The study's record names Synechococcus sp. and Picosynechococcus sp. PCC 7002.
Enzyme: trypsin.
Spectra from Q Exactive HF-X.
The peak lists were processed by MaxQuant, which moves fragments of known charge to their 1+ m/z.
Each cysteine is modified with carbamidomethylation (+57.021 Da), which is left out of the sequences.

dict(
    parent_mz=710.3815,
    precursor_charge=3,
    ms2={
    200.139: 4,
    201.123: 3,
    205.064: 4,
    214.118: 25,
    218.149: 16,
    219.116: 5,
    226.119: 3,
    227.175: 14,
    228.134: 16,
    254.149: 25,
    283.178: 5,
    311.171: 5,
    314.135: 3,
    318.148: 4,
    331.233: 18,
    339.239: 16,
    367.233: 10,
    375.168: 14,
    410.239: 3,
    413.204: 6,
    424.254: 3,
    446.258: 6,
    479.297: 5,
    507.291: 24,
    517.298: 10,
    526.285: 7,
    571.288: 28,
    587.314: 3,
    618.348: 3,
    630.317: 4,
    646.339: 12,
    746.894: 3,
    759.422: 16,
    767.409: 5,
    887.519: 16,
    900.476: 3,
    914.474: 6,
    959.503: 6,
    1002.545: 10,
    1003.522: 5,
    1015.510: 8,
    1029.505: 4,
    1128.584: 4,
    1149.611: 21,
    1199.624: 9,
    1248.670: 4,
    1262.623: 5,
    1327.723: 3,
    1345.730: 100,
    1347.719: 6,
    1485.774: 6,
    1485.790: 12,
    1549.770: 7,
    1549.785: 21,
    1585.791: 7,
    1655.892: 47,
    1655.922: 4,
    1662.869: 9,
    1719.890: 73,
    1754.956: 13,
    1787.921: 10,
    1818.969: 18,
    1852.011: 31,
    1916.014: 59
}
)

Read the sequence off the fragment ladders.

Since the precursor at m/z 710.3815 has charge 3+, its neutral mass is 2128.123 Da.

Starting from water plus a proton (19.018), the y series reads from the C-terminus:
y2 218.149: +199.131 = a gap (could be A + K, in either order)
y3 331.233: +113.084 = L/I
y4 446.258: +115.025 = D
y5 517.298: +71.040 = A
y6 646.339: +129.041 = E
y7 759.422: +113.083 = L/I
y8 887.519: +128.097 = K
y9 1002.545: +115.026 = D
y10 1149.611: +147.066 = F
y11 1248.670: +99.059 = V
y12 1345.730: +97.060 = P
y14 1549.785: +204.055 = a gap (could be G + M(+15.99), in either order)
y15 1662.869: +113.084 = L/I
y16 1719.890: +57.021 = G
y17 1818.969: +99.079 = V
y18 1916.014: +97.045 = P
Whole peptide (MH+) minus the last y ion: 213.12 = a gap (could be G + R, or N + V, in either order)

b ions read from the N-terminal end; the starting point is a proton (1.007):
b2 214.118: +213.111 = a gap (could be G + R, or N + V, in either order)
b3 311.171: +97.053 = P
b4 410.239: +99.068 = V

Reading, N- to C-terminus: {213.111}PVGL{204.055}PVFDKLEADL{199.131} (unresolved stretches are given as masses). Each L may be isoleucine.

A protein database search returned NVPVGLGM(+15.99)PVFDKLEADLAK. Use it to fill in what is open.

- NV: calculated 213.111, observed 213.111
- GM(+15.99): calculated 204.057, observed 204.055
- AK: calculated 199.132, observed 199.131
Its calculated mass is 2128.124 Da, and the precursor gives 2128.123.

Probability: 99%
Fragment matches:
218.149 → y2
331.233 → y3
446.258 → y4
517.298 → y5
646.339 → y6
759.422 → y7
887.519 → y8
1002.545 → y9
1149.611 → y10
1248.670 → y11
1345.730 → y12
746.894 → y13 2+
1549.785 → y14
1662.869 → y15
1719.890 → y16
1818.969 → y17
1916.014 → y18
214.118 → b2
311.171 → b3
410.239 → b4
200.139 → y2-H2O
201.123 → y2-NH3
1327.723 → y12-H2O
1485.790 → y14-CH4SO
1655.892 → y16-CH4SO
1754.956 → y17-CH4SO
1852.011 → y18-CH4SO
283.178 → a3
205.064 → GM(+15.99) internal
228.134 → GLG internal
254.149 → PVG internal
318.148 → LGM(+15.99) internal
367.233 → PVGL internal
375.168 → GLGM(+15.99) internal
424.254 → PVGLG internal
571.288 → PVGLGM(+15.99) internal
587.314 → PVFDK internal